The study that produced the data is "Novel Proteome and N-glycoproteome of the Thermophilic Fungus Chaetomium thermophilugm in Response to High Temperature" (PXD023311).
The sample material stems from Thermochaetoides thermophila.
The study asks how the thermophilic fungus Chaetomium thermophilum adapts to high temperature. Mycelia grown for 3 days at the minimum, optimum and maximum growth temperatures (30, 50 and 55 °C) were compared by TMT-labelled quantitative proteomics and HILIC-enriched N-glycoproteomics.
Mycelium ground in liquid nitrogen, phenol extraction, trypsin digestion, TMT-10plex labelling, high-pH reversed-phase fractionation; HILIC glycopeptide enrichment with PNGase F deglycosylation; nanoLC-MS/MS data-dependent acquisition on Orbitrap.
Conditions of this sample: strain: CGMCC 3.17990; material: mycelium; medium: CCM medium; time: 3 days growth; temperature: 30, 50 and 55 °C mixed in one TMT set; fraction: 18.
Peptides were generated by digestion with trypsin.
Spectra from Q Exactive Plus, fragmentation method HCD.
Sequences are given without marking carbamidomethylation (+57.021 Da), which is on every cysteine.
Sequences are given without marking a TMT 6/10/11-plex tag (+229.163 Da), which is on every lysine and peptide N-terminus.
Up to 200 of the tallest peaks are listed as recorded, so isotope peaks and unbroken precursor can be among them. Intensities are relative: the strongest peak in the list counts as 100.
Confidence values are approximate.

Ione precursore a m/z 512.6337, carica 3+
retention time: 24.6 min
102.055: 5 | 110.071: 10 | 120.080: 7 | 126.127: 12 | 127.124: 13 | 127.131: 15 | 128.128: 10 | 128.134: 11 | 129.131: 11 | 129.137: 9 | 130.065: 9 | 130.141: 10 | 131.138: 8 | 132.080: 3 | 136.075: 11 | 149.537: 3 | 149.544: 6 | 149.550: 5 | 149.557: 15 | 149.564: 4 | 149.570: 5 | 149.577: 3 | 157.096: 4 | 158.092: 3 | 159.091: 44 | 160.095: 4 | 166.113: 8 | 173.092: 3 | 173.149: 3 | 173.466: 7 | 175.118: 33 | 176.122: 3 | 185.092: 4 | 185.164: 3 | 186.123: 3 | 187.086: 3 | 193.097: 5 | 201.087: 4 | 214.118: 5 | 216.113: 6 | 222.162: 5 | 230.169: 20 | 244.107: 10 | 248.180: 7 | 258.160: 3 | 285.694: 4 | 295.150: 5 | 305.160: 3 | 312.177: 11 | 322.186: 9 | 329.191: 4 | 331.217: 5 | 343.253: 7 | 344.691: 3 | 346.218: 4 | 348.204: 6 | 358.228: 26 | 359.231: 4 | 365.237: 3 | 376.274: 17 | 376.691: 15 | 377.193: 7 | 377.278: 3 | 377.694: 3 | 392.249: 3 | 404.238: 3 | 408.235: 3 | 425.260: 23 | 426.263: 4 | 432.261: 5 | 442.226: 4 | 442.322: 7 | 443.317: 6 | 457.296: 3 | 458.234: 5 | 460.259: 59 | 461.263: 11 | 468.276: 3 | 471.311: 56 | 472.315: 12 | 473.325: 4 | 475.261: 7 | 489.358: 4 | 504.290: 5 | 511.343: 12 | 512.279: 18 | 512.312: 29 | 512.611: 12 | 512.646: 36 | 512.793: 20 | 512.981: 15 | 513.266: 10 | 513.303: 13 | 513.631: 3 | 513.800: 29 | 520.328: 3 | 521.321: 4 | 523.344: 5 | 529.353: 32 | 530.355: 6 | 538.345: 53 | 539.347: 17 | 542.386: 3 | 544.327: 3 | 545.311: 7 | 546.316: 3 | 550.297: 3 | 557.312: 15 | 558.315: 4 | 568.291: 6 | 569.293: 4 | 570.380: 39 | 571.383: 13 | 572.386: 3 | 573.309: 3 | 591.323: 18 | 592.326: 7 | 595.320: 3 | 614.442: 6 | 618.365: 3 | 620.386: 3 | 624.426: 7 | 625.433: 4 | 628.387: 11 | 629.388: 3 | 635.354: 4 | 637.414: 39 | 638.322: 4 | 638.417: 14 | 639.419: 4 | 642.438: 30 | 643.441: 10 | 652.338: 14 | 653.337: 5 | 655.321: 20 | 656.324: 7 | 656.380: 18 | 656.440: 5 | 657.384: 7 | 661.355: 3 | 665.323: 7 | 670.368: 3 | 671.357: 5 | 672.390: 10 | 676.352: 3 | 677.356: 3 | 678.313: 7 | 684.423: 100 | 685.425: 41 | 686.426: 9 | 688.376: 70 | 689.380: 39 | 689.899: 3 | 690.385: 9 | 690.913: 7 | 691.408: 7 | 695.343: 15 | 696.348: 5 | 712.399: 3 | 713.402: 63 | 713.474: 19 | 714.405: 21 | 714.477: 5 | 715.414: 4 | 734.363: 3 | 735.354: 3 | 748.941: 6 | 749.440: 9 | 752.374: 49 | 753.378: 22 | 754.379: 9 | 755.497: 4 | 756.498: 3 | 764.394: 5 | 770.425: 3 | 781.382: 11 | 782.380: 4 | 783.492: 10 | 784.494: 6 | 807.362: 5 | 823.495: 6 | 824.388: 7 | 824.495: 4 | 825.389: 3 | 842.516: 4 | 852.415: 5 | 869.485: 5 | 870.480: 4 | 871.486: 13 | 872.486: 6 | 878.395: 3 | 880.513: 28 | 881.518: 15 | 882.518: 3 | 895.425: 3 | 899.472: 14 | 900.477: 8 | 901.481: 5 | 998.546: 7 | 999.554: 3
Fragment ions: y1 at 175.118, y2 at 312.177, y3 at 425.260, y4 at 538.345, y5 at 637.414, y6 at 823.495, y7 at 880.513, b1 at 331.217, b2 at 460.259, b3 at 557.312, b4 at 656.380, b5 at 713.402, b6 at 899.472, b7 at 998.546, y1-NH3 at 158.092, y2-NH3 at 295.150, y3-NH3 at 408.235, y4-NH3 at 521.321, y5-NH3 at 620.386, b10-H2O²⁺ at 672.390, a2 at 432.261, a4 at 628.387, a6 at 871.486, imm. E at 102.055, imm. H at 110.071, imm. W at 159.091, whole tag at 230.169, reporter ion at 126.127, reporter ion at 127.124, reporter ion at 127.131, reporter ion at 128.128, reporter ion at 128.134, reporter ion at 129.131, reporter ion at 129.137, reporter ion at 130.141, reporter ion at 131.138, imm. W M+1 at 160.095, y1 M+1 at 176.122, y3 M+1 at 426.263, b2 M+1 at 461.263, y4 M+1 at 539.347, b3 M+1 at 558.315, a4 M+1 at 629.388, y5 M+1 at 638.417, y5 M+2 at 639.419, b4 M+1 at 657.384, b5 M+1 at 714.405, b5 M+2 at 715.414, y6 M+1 at 824.495, a6 M+1 at 872.486, y7 M+1 at 881.518, y7 M+2 at 882.518, b6 M+1 at 900.477, b6 M+2 at 901.481, b7 M+1 at 999.554
Call: TEPVGWVILHR [99%]
Modified residues: only the fixed ones | Molecular formula: C69[13C]4H115N18[15N]O17 | Calculated monoisotopic mass: 1534.8823 Da | Error: -2.0 ppm | Bonds covered: 10 of 10 | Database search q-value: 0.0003 | Measured neutral mass: 1534.879 Da | Residues the ladder does not order: none
Likely co-fragmented peptide: AVGSQVVDIDFR [z=3] - y2 at 322.186, b3 at 457.296, b4 at 544.327, y4 at 550.297, y5 at 665.323, y6 at 764.394